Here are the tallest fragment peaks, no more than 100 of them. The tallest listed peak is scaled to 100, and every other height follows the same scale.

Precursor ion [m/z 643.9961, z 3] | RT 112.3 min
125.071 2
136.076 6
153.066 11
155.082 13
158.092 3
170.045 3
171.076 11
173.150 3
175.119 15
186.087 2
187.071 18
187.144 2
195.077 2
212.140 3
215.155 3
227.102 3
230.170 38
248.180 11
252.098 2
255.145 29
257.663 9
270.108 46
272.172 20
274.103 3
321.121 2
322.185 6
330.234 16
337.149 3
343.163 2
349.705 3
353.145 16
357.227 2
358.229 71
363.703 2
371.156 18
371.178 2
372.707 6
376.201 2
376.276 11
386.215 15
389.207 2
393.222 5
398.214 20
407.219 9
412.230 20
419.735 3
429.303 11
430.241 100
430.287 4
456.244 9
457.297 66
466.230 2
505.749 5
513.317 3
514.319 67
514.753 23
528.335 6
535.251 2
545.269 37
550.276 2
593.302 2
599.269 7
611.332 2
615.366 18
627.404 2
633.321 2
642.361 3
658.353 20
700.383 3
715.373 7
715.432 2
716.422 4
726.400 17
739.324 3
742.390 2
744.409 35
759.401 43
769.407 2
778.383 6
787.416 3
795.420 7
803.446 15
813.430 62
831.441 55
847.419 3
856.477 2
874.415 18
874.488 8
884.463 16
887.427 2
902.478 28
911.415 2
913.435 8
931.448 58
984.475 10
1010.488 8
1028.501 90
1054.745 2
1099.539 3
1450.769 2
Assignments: 175.119 is y1+ +R, 272.172 is y2+ +P, 430.241 is y4+ +GT, 545.269 is y5+ +D, 658.353 is y6+ +L, 759.401 is y7+ +T, 931.448 is y9+ +GD, 466.230 is y9++, 1028.501 is y10+ +P, 514.753 is y10++, 1099.539 is y11+ +A, 550.276 is y11++, 358.229 is b1+ +[TMT6plex]-Q, 457.297 is b2+ +V, 514.319 is b3+ +G, 744.409 is b5+ +ET, 831.441 is b6+ +S, 902.478 is b7+ +A, 158.092 is y1-NH3+, 255.145 is y2-NH3+, 412.230 is y4-H2O+, 913.435 is y9-H2O+, 1010.488 is y10-H2O+, 505.749 is y10-H2O++, 726.400 is b5-H2O+, 813.430 is b6-H2O+, 884.463 is b7-H2O+, 330.234 is a1+, 429.303 is a2+, 803.446 is a6+, 874.488 is a7+, 155.082 is internal PG, 187.071 is internal GE, 270.108 is internal PGD, 274.103 is internal GDT, 371.156 is internal PGDT, 599.269 is internal PGDTLD, 230.170 is tag ion
Call: [TMT6plex]-QVGETSAPGDTLDGTPR
Posterior probability: 99%
Also possible: none found
Chemical formula: C77[13C]4H133N22[15N]O31
Calculated mass: 1928.9642 Da
Precursor error: +1.2 ppm
Share of listed intensity explained: 77%
Bonds covered: 13 of 16
From protein: Rho guanine nucleotide exchange factor 12 (ARHGEF12, Q9NZN5)
Measured neutral mass: 1928.966 Da

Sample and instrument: Sample from Homo sapiens. Recorded for this sample: material: lung tissue; clinical group: never-smoker lung adenocarcinoma without EGFR or ALK alteration; extract: tryptic peptides, high-pH reversed-phase fraction, global proteome; fraction: 10. Digestion: trypsin. Spectra were acquired by HCD fragmentation; the instrument was Q Exactive.